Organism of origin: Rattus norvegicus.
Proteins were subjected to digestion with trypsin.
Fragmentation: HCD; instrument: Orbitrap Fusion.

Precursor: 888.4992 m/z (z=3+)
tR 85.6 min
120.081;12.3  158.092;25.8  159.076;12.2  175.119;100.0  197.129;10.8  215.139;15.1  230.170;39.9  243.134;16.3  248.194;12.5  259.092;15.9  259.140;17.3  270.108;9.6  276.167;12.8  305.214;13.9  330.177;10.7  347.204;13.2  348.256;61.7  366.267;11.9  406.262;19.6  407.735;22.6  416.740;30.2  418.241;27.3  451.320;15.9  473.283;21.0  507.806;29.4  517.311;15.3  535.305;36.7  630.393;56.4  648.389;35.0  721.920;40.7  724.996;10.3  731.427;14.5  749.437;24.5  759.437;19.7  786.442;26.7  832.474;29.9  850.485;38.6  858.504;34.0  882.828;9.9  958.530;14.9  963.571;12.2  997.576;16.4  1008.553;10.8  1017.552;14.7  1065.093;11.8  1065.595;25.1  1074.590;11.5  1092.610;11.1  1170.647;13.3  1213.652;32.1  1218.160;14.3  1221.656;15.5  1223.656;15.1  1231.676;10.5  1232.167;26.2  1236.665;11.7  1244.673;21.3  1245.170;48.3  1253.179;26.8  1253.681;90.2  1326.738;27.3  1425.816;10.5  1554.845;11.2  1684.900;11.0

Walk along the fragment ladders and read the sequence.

Neutral precursor mass: 2662.476 Da, from m/z 888.4992 at charge 3+.

Reading from the C-terminal end, the y series starts at water plus a proton (19.018):
y1 175.119: +156.101 = R
y2 276.167: +101.048 = T
y3 347.204: +71.037 = A
y4 418.241: +71.037 = A
y5 517.311: +99.070 = V
y6 630.393: +113.082 = L/I
y7 759.437: +129.044 = E
y8 858.504: +99.067 = V
What remains between the final y ion and the whole peptide (MH+)? 1804.98 = an unread stretch

b series, read from the N-terminus, starting from a proton (1.007):
b1 406.262: +405.255 = T with the terminal +304.21
b2 535.305: +129.043 = E
b3 648.389: +113.084 = L/I
b4 749.437: +101.048 = T
b5 850.485: +101.048 = T
b6 963.571: +113.086 = L/I
b7 1092.610: +129.039 = E
b8 1221.656: +129.046 = E

The complement of y 858.504 lies 584.33 from b 1221.656: an unread stretch

Reading, N- to C-terminus: [TMTpro]-TELTTLEE(584.33 Da)VELVAATR (unresolved stretches are given as masses). Each L may be isoleucine.

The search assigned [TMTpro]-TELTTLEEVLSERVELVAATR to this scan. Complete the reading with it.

VLSER weighs 584.328, for the gap of 584.33.
Whole peptide: calculated 2662.471 Da, measured 2662.476.

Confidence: firm
Labelled peaks:
y1 +R 175.119
y2 +T 276.167
y3 +A 347.204
y4 +A 418.241
y5 +V 517.311
y6 +L 630.393
y7 +E 759.437
y8 +V 858.504
y9^2 +R 507.806
y13^2 721.920
y14^2 +E 786.442
y18^2 1008.553
y19^2 +L 1065.093
b1 +[TMTpro]-T 406.262
b2 +E 535.305
b3 +L 648.389
b4 +T 749.437
b5 +T 850.485
b6 +L 963.571
b7 +E 1092.610
b8 +E 1221.656
b15^2 1017.552
y1-NH3 158.092
y2-NH3 259.140
y3-NH3 330.177
y9-NH3 997.576
y11-NH3 1213.652
y12-NH3 1326.738
y13-NH3 1425.816
y14-NH3 1554.845
b4-H2O 731.427
b5-H2O 832.474
b7-H2O 1074.590
b20-NH3^2 1236.665
precursor-NH3^3 882.828
internal LT-H2O 197.129
internal LT 215.139
internal EL 243.134
internal EE 259.092
cleaved tag 305.214
y19^2 isotope 1065.595